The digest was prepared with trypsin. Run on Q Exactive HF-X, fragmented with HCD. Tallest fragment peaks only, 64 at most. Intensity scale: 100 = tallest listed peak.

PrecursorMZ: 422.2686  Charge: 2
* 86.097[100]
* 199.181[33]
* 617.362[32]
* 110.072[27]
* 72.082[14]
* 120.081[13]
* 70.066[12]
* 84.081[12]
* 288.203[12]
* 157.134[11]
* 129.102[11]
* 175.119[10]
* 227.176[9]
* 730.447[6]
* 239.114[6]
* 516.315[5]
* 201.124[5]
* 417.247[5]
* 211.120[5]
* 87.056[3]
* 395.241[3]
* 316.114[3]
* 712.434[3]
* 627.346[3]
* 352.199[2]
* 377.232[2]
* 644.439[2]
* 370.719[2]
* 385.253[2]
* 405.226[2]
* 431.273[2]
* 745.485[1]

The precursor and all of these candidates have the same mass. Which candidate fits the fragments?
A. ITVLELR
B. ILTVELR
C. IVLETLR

Answer: B

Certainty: almost certain, 99%
Matched peaks: V immonium at 72.08, L/I immonium at 86.10, y1 at 175.12, a2 at 199.18, internal-TV at 201.12, b2 at 227.18, y2 at 288.20, y3 at 417.25, y4 at 516.32, y5 at 617.36, y6-H2O at 712.43, y6 at 730.45